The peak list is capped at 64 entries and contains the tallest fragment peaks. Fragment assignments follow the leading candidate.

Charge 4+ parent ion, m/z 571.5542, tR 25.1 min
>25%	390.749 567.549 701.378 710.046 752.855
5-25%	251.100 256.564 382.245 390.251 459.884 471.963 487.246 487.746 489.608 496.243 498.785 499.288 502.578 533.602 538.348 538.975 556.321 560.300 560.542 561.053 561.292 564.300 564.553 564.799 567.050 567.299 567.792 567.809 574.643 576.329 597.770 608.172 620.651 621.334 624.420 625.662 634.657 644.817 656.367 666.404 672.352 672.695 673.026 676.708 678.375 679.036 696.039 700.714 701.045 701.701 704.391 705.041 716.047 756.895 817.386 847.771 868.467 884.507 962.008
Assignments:
- 382.25: y3 +LLH
- 538.35: y4 +R
- 666.40: y5 +Q
- 390.25: y6++ +I
- 489.61: y12+++
- 560.30: y14+++ +PD
- 678.38: y17+++ +PRT
- 251.10: b2 +YS
- 817.39: b7
- 487.25: b8++ +R
- 644.82: b11++ +VSE
- 752.86: b13++ +TD
- 634.66: b16+++ +IQR
- 672.35: b17+++ +L
- 710.05: b18+++ +L
- 567.05: p-H2O++++
- 567.30: p-NH3++++
- 567.55: p-NH3++++ isotope
Leading candidate: YSPRTPDRVSETDIQRLLH
Confidence in the match: confident
Formula: C98H159N31O32
Theoretical neutral mass: 2282.1767 Da
Precursor error: +4.8 ppm
Cleavages seen: 11 of 18
Source protein: Neuroendocrine protein 7B2 (Scg5, P12961)
Position in protein: 27-45
Organism: Mus musculus
Neutral mass: 2282.188 Da
Order not shown by the fragments: Y1-S2, P3-T5, P6-D7, V9-E11, T12-D13

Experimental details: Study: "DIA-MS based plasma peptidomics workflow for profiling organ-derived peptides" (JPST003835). The sample material stems from Mus musculus. No digest: the peptides were measured without adding a protease. Instrument: timsTOF HT.